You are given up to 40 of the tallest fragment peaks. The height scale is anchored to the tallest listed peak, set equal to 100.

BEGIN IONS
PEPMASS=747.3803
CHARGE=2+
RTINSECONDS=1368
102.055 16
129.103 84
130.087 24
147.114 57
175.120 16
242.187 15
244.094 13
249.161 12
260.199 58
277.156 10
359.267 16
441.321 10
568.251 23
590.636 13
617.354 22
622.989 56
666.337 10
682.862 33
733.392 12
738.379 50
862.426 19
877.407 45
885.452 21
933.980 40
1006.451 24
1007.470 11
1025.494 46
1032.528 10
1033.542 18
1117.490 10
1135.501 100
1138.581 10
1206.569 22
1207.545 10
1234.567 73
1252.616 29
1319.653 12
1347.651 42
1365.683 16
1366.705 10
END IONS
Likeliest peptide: EFRDLTDEEVLK (0.99)
Mods: none | Mass error: +3.4 ppm | Matched intensity: 65% | Cleavages seen: 6 of 11 | Taxon: Acididesulfobacillus acetoxydans | Precursor neutral mass: 1492.746 Da | Order not fixed by the main ion series: F2-D7
Explained peaks: a_1 at 102.06; y_1-H2O at 129.10; y_1-NH3 at 130.09; y_1 at 147.11; y_2-H2O at 242.19; y_2 at 260.20; y_3 at 359.27; b_9++ at 568.25; y_5 at 617.35; y_11++ at 682.86; p-H2O++ at 738.38; b_7 at 877.41; b_8 at 1006.45; b_9-H2O at 1117.49; b_9 at 1135.50; a_10 at 1206.57; b_10 at 1234.57; a_11 at 1319.65; b_11 at 1347.65

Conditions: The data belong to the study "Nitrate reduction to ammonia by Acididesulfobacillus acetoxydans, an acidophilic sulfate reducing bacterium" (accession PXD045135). This one is from Acididesulfobacillus acetoxydans. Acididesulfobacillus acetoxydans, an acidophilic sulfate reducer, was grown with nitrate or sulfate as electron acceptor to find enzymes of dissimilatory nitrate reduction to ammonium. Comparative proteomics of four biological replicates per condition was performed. Cells sonicated, proteins reduced, alkylated, captured by protein aggregation capture, trypsin digested, C8 cleanup; nanoLC EASY-nLC1000 C18 50 min gradient, Orbitrap Exploris 480 DDA, MaxQuant LFQ. Experimental condition: strain: DSM 29876; material: cells; medium: anoxic basal medium with glycerol and yeast extract; time: mid-exponential phase; treatment: sulfate as electron acceptor (20 mM sulfate). Peptides were produced with trypsin as the protease. The measurements used Orbitrap Exploris 480 as the mass spectrometer and HCD for fragmentation.